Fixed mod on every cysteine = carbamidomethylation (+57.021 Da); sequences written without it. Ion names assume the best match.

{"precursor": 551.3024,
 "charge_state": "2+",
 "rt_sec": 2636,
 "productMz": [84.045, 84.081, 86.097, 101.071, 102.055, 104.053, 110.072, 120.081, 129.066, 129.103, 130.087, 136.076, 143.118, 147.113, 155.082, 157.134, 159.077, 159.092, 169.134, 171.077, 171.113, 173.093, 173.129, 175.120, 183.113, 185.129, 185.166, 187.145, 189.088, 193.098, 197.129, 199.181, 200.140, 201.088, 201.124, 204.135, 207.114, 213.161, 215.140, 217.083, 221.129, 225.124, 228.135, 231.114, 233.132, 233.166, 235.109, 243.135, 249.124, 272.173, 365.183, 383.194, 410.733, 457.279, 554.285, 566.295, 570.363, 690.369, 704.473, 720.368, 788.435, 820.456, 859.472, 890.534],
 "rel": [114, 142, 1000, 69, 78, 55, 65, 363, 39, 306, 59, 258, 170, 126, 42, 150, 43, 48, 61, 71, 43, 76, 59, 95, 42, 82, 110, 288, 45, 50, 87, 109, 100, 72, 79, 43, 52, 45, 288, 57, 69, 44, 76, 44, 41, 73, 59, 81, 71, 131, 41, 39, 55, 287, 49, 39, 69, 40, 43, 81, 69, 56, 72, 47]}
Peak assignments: 84.045: imm E-H2O, 84.081: imm K-NH3, 86.097: imm L/I, 102.055: a1, 104.053: imm M, 129.103: y1-H2O, 130.087: y1-NH3, 147.113: y1, 204.135: y2, 215.140: a2, 225.124: b2-H2O, 243.135: b2, 383.194: b4-H2O, 457.279: y5, 570.363: y6, 788.435: y8, 859.472: y9
Candidates, best first:
1. ELASMIPGVGK - 99%
Mods: none | Calculated monoisotopic mass: 1100.5900 Da | Error: +0.2 ppm | Bond coverage: 6 of 10 | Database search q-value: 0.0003

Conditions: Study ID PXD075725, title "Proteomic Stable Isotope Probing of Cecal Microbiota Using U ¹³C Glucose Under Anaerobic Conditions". Experimental condition: organism: mouse cecal microbiota; treatment: 100% U-13C glucose labelling; medium: deoxygenated M9 medium with 0.3 g/L sodium thioglycolate; setting: anaerobic incubation. Digestion protease: trypsin. Measured on Orbitrap Fusion Lumos (HCD).